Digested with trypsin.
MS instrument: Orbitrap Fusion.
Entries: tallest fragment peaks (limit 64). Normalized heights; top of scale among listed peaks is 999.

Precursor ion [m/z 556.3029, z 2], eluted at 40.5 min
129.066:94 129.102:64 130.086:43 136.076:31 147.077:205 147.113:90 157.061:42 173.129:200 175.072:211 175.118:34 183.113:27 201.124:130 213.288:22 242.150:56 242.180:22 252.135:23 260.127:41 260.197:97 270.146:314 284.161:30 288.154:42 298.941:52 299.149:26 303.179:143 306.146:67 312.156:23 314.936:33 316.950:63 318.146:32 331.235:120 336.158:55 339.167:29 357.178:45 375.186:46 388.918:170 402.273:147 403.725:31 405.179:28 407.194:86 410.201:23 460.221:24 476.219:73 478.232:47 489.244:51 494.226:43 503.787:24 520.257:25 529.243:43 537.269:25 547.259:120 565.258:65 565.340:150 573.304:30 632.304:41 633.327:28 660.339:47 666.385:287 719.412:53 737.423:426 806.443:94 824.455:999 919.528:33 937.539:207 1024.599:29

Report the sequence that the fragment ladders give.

With a charge of 2+, the precursor at m/z 556.3029 amounts to 1110.591 Da as a neutral molecule.

y ladder, starting at 19.018 for water plus a proton, read from the C-terminus:
y1 147.113: +128.095 = K
y2 260.197: +113.084 = L/I
y3 331.235: +71.038 = A
y4 402.273: +71.038 = A
y5 565.340: +163.067 = Y
y6 666.385: +101.045 = T
y7 737.423: +71.038 = A
y8 824.455: +87.032 = S
y9 937.539: +113.084 = L/I
Intact peptide (MH+) less the final y ion: 174.06 = possibly S + S

b ladder (N-terminus first), start = proton (1.007):
b2 175.072: +174.065 = possibly S + S
b3 288.154: +113.082 = L/I
b4 375.186: +87.032 = S

Sequence with mass gaps: {174.065}LSATYAALK. Leu and Ile weigh the same, so both are written L.

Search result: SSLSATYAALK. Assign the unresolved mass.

174.065 Da is SS, whose residues add up to 174.064.
Peptide mass: 1110.592 Da (calculated).

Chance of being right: 0.99
Labelled peaks:
147.113 y1
260.197 y2
331.235 y3
402.273 y4
565.340 y5
666.385 y6
737.423 y7
824.455 y8
937.539 y9
175.072 b2
288.154 b3
375.186 b4
129.102 y1-H2O
130.086 y1-NH3
719.412 y7-H2O
806.443 y8-H2O
403.725 y8-H2O 2+
919.528 y9-H2O
503.787 y10-H2O 2+
157.061 b2-H2O
270.146 b3-H2O
357.178 b4-H2O
147.077 a2
173.129 internal SL-CO
183.113 internal SL-H2O
201.124 internal SL
260.127 internal SAT
306.146 internal YAA
318.146 internal ATY-H2O
336.158 internal ATY
407.194 internal ATYA
136.076 imm(Y)